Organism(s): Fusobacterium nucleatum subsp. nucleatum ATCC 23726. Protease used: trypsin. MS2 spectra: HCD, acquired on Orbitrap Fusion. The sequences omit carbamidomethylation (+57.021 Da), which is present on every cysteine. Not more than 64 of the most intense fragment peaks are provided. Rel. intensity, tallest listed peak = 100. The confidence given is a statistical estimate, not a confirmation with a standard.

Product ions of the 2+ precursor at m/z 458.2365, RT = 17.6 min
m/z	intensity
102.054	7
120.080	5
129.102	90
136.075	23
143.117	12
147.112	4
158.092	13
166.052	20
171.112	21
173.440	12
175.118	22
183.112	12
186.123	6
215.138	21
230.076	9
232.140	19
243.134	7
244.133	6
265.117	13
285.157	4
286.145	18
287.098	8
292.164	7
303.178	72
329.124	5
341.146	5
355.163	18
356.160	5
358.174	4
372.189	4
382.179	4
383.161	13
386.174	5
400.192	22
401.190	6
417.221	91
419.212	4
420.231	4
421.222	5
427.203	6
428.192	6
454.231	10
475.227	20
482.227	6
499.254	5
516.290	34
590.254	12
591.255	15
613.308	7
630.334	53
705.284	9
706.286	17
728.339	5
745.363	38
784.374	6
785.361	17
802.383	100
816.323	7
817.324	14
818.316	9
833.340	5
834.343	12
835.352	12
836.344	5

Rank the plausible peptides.
LGDNVNAGR
Conf.: almost certain

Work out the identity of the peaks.
143.117 [a2]; 158.092 [y1-NH3]; 171.112 [b2]; 175.118 [y1]; 230.076 [int(DN)]; 232.140 [y2]; 285.157 [int(VNA)]; 286.145 [b3]; 287.098 [int(GDN)]; 303.178 [y3]; 382.179 [b4-H2O]; 383.161 [b4-NH3]; 400.192 [y4-NH3]; 417.221 [y4]; 482.227 [b5-NH3]; 499.254 [b5]; 516.290 [y5]; 613.308 [y6-NH3]; 630.334 [y6]; 728.339 [y7-NH3]; 745.363 [y7]; 784.374 [y8-H2O]; 785.361 [y8-NH3]; 802.383 [y8]